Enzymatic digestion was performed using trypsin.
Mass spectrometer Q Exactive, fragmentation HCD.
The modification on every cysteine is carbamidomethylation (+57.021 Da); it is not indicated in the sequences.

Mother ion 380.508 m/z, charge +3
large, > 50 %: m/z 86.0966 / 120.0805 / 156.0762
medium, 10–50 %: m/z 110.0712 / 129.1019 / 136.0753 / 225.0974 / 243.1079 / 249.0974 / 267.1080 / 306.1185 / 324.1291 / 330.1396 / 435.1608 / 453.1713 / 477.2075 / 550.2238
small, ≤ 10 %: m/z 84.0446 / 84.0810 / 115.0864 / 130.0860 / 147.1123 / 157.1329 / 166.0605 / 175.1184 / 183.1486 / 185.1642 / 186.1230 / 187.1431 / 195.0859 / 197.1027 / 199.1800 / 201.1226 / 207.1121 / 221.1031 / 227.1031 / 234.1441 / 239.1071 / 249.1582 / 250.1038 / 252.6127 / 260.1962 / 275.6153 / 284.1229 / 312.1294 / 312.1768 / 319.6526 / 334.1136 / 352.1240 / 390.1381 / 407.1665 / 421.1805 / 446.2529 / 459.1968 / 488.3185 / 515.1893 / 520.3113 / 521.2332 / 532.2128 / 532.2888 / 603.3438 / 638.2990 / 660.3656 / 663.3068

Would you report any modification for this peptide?
Nope.

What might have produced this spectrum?
1. EHGEPLFSSH 0.99

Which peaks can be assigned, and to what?
156.0762: y1; 243.1079: y2; 330.1396: y3; 477.2075: y4; 239.1071: y4 2+; 267.1080: b2; 324.1291: b3; 453.1713: b4; 550.2238: b5; 275.6153: b5 2+; 663.3068: b6; 225.0974: y2-H2O; 312.1294: y3-H2O; 459.1968: y4-H2O; 249.0974: b2-H2O; 306.1185: b3-H2O; 435.1608: b4-H2O; 532.2128: b5-H2O; 195.0859: HG internal; 227.1031: EP internal; 284.1229: GEP internal; 421.1805: HGEP internal; 84.0446: imm. E-H2O; 86.0966: imm. L/I; 110.0712: imm. H; 120.0805: imm. F

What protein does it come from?
Fructose-bisphosphate aldolase (FBA1, P14540), residues 133 to 142.